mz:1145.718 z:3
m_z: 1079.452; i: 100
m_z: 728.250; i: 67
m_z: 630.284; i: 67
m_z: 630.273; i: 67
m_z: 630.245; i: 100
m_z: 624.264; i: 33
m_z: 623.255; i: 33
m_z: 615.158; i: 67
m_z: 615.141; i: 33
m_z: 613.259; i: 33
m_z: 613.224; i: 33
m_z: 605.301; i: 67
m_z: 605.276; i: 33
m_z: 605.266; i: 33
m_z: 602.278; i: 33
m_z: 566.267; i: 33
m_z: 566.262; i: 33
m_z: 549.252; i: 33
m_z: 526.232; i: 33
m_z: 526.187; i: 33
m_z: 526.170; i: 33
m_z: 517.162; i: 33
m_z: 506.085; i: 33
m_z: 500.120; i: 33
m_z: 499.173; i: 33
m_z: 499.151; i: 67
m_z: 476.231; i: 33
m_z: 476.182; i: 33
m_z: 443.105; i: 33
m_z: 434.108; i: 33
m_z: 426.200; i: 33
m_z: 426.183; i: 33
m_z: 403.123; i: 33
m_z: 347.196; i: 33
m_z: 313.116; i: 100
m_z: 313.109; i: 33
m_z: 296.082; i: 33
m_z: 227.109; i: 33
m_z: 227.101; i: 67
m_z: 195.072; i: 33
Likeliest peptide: M(ox)GT(ph)NDLPET(ph)TDDEEGDDDDDDDEDEEEAK (doubtful, 30%); or M(ox)GT(ph)NDLPETT(ph)DDEEGDDDDDDDEDEEEAK (doubtful, 30%)
Ions assigned (first sequence): 347.196 is y3 | 476.231 is y4 | 605.276 is y5 | 500.120 is b4 | 615.141 is b5 | 517.162 is b5-98 | 630.245 is b6-98

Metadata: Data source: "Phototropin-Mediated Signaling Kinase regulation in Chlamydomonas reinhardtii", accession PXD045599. Source species: Chlamydomonas reinhardtii. For digestion, trypsin was used. Mass spectrometer: TripleTOF 5600.